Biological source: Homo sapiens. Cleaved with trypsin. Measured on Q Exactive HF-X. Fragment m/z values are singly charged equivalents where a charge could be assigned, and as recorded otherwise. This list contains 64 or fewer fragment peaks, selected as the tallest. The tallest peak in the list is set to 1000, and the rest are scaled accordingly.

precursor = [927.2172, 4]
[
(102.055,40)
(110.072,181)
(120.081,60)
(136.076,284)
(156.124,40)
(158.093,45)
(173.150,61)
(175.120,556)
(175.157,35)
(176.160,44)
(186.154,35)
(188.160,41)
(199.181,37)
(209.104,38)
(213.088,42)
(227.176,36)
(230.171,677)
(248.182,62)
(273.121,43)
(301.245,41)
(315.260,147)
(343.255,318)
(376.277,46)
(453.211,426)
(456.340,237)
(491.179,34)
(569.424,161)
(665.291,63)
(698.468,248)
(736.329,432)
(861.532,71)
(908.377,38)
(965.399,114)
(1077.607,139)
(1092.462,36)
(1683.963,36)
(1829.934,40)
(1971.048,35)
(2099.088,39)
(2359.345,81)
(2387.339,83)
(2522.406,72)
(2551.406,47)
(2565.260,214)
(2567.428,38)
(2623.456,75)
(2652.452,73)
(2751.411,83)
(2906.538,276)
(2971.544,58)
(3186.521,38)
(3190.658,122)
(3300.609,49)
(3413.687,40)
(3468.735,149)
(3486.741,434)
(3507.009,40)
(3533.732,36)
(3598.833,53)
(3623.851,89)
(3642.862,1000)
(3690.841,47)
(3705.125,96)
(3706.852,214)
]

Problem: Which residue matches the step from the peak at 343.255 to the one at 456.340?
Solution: Gap 113.085: leucine or isoleucine (L/I), residue mass 113.084.

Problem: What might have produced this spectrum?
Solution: [+229.1629]-LLLEYTDSSYEEK[+229.1629]K[+229.1629]YTM[+15.9949]GDAPDYDR (almost certain)

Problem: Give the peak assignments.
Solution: 230.171: intact tag, 175.120: y1, 736.329: y6, 453.211: y3, 343.255: b1, 136.076: imm Y, 2906.538: b19-CH4SO, 698.468: b4, 456.340: b2, 2565.260: y18-CH4SO, 569.424: b3, 315.260: a1, 1077.607: b7, 2387.339: b14, 2359.345: a14, 861.532: b5, 665.291: y5, 158.093: y1-NH3, 273.121: y2-NH3, 102.055: imm E, 2099.088: y14-CH4SO, 908.377: y8, 3186.521: y23-CH4SO, 1092.462: y10-CH4SO, 491.179: internal PDYD